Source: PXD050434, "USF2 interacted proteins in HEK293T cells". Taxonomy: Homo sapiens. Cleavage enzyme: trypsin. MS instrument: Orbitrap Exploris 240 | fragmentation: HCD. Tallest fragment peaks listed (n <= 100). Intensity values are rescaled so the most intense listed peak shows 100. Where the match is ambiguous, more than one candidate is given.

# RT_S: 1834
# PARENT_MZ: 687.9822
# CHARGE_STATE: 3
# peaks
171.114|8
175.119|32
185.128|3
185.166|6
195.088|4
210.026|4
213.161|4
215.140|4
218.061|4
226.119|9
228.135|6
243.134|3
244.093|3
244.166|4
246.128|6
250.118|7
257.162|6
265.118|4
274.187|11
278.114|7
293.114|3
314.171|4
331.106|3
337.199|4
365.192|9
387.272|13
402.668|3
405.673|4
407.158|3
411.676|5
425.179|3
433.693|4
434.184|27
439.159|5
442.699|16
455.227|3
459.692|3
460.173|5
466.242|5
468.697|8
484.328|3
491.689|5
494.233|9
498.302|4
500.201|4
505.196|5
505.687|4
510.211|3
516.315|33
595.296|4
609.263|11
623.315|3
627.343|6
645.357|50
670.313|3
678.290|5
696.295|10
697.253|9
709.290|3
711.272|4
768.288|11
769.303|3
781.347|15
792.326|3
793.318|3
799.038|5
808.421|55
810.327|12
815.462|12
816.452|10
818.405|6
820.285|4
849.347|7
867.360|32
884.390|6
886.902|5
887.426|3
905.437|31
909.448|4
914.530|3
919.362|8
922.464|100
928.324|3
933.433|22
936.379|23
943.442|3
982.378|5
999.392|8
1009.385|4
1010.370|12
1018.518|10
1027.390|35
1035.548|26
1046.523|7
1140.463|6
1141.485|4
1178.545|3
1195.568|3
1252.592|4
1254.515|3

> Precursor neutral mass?
In daltons, 2060.925, from (m/z − 1.00728) × 3.

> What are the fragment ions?
175.12 (y1 +R), 274.19 (y2 +V), 387.27 (y3 +L), 516.32 (y4 +E), 645.36 (y5 +E), 808.42 (y6 +Y), 922.46 (y7 +N), 1035.55 (y8 +I), 1195.57 (y9 +C[+57.0215]), 1252.59 (y10 +G), 171.11 (b2 +VA), 228.14 (b3 +G), 365.19 (b4 +H), 494.23 (b5 +E), 609.26 (b6 +D), 696.30 (b7 +S), 405.67 (b8++ +N), 867.36 (b9 +G), 434.18 (b9++), 1027.39 (b10 +C[+57.0215]), 1254.52 (b12 +IN), 709.29 (b13++ +Y), 257.16 (y2-NH3), 498.30 (y4-H2O), 627.34 (y5-H2O), 905.44 (y7-NH3), 1018.52 (y8-NH3), 1178.55 (y9-NH3), 678.29 (b7-H2O), 792.33 (b8-H2O), 793.32 (b8-NH3), 849.35 (b9-H2O), 425.18 (b9-H2O++), 1009.39 (b10-H2O), 1010.37 (b10-NH3), 505.20 (b10-H2O++), 505.69 (b10-NH3++), 337.20 (a4), 466.24 (a5), 999.39 (a10), 185.17 (int. LV-CO), 195.09 (int. GH), 213.16 (int. LV), 215.14 (int. EL-CO), 218.06 (int. GC[+57.0215]), 243.13 (int. EL), 250.12 (int. NY-CO), 265.12 (int. YE-CO), 278.11 (int. NY), 293.11 (int. YE), 407.16 (int. NYE), 439.16 (int. GHED)

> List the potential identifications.
VAGHEDSNGC[+57.0215]INYEELVR, 99%

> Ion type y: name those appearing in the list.
y1, y2, y3, y4, y5, y6, y7, y8, y9 and y10.

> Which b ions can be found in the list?
b2, b3, b4, b5, b6, b7, b8, b9, b10, b12 and b13.

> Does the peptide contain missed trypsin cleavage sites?
The peptide contains none.